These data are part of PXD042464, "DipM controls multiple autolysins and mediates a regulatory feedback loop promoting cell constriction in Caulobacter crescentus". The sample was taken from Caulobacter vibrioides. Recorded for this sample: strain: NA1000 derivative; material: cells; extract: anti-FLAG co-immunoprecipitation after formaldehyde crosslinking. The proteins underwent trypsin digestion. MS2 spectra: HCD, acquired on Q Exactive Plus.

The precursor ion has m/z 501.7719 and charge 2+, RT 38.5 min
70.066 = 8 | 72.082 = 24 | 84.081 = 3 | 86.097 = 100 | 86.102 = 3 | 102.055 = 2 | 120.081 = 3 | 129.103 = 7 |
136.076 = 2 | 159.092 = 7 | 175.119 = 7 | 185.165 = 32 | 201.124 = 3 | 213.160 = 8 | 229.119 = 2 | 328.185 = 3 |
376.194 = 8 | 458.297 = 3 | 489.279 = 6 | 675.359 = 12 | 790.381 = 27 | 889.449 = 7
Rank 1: IVDWLSNR
Certainty: high, 99%
Modified residues: none
Theoretical neutral mass: 1001.5294 Da
Mass error: -0.2 ppm
Backbone bonds with an ion: 6 of 7
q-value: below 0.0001
Source protein: Adenylosuccinate synthetase (purA, B8H3C9)
Organism: Caulobacter vibrioides
Measured neutral mass: 1001.529 Da
Annotated peaks: Imm-V = 72.082, Imm-L/I = 86.097, Imm-W = 159.092, y1 = 175.119, a2 = 185.165, int(LS) = 201.124, b2 = 213.160, b3 = 328.185, y3 = 376.194, y4 = 489.279, y5 = 675.359, y6 = 790.381, y7 = 889.449